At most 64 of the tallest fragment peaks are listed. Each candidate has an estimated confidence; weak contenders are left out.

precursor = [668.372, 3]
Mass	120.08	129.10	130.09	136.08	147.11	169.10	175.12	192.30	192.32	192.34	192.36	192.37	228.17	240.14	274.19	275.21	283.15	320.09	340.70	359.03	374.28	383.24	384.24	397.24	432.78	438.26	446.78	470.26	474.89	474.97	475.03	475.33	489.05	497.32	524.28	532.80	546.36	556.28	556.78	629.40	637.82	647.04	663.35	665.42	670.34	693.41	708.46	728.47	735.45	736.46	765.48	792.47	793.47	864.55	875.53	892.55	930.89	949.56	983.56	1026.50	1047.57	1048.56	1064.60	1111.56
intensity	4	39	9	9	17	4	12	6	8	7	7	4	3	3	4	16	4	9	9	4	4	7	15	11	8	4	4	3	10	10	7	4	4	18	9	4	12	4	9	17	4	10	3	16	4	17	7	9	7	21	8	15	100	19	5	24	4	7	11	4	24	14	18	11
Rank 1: LNRLPAAGVGDM(+15.99)VM(+15.99)ATVKK (prob. 99%)
Molecular formula: C85H151N25O26S2
Explained intensity: 74%
Bond coverage: 15 of 18
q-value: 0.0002
From protein: Large ribosomal subunit protein uL14 (RPL23, P62829)
Neutral mass: 2002.094 Da
Peak assignments: y1 +K (147.11); y2 +K (275.21); y3 +V (374.28); y4 +T (475.33); y5 +A (546.36); y6 +M(+15.99) (693.41); y7 +V (792.47); y8²⁺ +M(+15.99) (470.26); y10 +GD (1111.56); y10²⁺ (556.28); b3 +LNR (384.24); b4 +L (497.32); b6 +PA (665.42); b7 +A (736.46); b8 +G (793.47); b8²⁺ (397.24); b9 +V (892.55); b9²⁺ (446.78); b10 +G (949.56); b11 +D (1064.60); b11²⁺ (532.80); y1-H2O (129.10); y1-NH3 (130.09); y6-CH4SO (629.40); y7-CH4SO (728.47); b9-NH3 (875.53); b9-NH3²⁺ (438.26); b11-NH3 (1047.57); b11-NH3²⁺ (524.28); a7 (708.46); a8 (765.48); a9 (864.55); precursor-CH4SO³⁺ (647.04); internal-PA (169.10); internal-VK (228.17); internal-PAA (240.14); internal-GDM(+15.99) (320.09)

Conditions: The sample derives from Homo sapiens. Recorded for this sample: strain: HEK293T; material: cells; genotype: stable expression of C-terminal SFB-tagged SLX4IP; treatment: mitomycin C; dose: 100 ng/ml; time: 24 h; extract: tandem affinity purification (streptavidin and S-protein beads). The protein sample was treated with trypsin for digestion. The fragmentation method was HCD, and the measurements were made on Q Exactive.